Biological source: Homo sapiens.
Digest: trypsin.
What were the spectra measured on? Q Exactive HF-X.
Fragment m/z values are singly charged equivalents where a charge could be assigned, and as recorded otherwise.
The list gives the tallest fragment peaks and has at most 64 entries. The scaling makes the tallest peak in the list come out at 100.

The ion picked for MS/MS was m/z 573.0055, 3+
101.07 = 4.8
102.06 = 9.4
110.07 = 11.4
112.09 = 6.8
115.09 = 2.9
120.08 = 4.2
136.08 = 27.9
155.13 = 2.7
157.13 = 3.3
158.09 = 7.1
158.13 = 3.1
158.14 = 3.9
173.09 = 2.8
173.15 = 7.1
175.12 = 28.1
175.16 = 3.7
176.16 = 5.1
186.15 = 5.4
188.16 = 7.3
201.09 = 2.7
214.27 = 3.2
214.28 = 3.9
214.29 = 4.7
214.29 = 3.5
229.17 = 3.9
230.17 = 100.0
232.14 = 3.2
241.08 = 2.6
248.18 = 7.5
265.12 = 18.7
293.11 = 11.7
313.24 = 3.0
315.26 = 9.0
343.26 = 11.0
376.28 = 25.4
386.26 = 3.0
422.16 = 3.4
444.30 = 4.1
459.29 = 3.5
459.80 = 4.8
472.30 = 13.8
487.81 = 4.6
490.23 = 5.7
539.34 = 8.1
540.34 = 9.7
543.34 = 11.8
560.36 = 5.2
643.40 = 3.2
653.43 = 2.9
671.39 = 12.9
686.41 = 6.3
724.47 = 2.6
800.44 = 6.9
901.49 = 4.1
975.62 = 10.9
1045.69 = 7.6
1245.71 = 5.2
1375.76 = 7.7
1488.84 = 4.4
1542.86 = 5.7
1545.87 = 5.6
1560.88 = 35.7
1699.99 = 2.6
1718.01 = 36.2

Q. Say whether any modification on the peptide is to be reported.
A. Yep: a TMT 6/10/11-plex tag on the N-terminus and a TMT 6/10/11-plex tag on K9.

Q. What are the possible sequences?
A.
1) (tmt)-LEAQETLNK(tmt)GR, probability 0.99

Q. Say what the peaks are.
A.
  101.07 imm. Q
  102.06 imm. E
  112.09 imm. R-NH3
  158.09 y1-NH3
  175.12 y1
  230.17 intact tag
  232.14 y2
  315.26 a1
  343.26 b1
  444.30 a2
  459.29 y6++
  472.30 b2
  543.34 b3
  643.40 a4
  671.39 b4
  686.41 y4-NH3
  800.44 b5
  901.49 b6
  1245.71 y9

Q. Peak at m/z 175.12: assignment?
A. Peak at m/z 175.12, assigned y1: the last residue (R), charge 1+.

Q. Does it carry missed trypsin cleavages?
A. 1 left uncut: after K9.